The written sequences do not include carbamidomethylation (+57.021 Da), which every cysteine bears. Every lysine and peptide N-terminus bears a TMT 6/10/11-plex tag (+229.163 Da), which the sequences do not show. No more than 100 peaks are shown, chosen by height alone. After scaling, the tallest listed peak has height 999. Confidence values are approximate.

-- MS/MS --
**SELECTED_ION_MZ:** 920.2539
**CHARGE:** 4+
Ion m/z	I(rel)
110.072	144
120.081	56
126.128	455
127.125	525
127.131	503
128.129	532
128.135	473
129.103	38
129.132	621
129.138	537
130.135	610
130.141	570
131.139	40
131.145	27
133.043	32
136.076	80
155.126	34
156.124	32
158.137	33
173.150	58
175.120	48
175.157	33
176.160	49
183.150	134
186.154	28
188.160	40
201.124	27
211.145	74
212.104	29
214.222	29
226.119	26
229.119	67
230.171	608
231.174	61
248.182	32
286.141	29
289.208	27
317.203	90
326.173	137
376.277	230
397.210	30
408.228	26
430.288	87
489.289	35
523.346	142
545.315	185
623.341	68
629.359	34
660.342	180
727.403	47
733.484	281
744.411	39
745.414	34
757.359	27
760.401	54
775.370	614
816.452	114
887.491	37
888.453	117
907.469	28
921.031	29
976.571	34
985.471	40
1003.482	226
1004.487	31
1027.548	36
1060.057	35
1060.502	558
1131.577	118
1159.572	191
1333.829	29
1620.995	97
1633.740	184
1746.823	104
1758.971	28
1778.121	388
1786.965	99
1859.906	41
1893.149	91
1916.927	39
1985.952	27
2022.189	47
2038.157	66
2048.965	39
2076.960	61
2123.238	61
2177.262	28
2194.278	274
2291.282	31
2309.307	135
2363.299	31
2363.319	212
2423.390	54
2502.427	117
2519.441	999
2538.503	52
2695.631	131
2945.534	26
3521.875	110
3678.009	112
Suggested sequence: SLDDDLDGVPLDATEDSKKNEPIFK
Estimated probability: 0.99
Could also be: none close
Modifications: only the fixed ones
Formula: C151[13C]16H269N33[15N]4O54
Calculated monoisotopic mass: 3676.9859 Da
Precursor mass error: +0.2 ppm
Explained intensity: 81%
Backbone bonds with an ion: 20 of 24
From protein: U2 snRNP-associated SURP motif-containing protein (U2SURP, O15042)
Taxon: Homo sapiens
Interpreted peaks:
| m/z | ion |
|---|---|
| 120.081 | immonium F |
| 126.128 | reporter ion |
| 127.125 | reporter ion |
| 127.131 | reporter ion |
| 128.129 | reporter ion |
| 128.135 | reporter ion |
| 129.132 | reporter ion |
| 129.138 | reporter ion |
| 130.135 | reporter ion |
| 130.141 | reporter ion |
| 131.139 | reporter ion |
| 131.145 | reporter ion |
| 183.150 | int PL-28 |
| 201.124 | int LD-28 |
| 211.145 | int PL |
| 229.119 | int LD |
| 230.171 | cleaved tag |
| 231.174 | cleaved tag 13C |
| 286.141 | int LDG |
| 289.208 | a1 |
| 317.203 | b1 |
| 326.173 | int PLD |
| 376.277 | y1 |
| 397.210 | int PLDA |
| 430.288 | b2 |
| 523.346 | y2 |
| 545.315 | b3 |
| 660.342 | b4 |
| 733.484 | y4 |
| 757.359 | b5-18 |
| 775.370 | b5 |
| 888.453 | b6 |
| 976.571 | y6 |
| 985.471 | b7-18 |
| 1003.482 | b7 |
| 1004.487 | b7 13C |
| 1060.502 | b8 |
| 1131.577 | a9 |
| 1159.572 | b9 |
| 1333.829 | y7 |
| 1778.121 | y9 |
| 1893.149 | y10 |
| 2022.189 | y11 |
| 2123.238 | y12 |
| 2177.262 | y13-17 |
| 2194.278 | y13 |
| 2291.282 | y14-18 |
| 2309.307 | y14 |
| 2502.427 | y16-17 |
| 2519.441 | y16 |
| 2945.534 | b21 |
| 3678.009 | parent |

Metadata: The sample analysed here came from Homo sapiens. The proteins had been digested by trypsin. Instrument = Q Exactive HF-X. Fragment peaks have been charge-reduced to 1+ wherever their charge could be determined.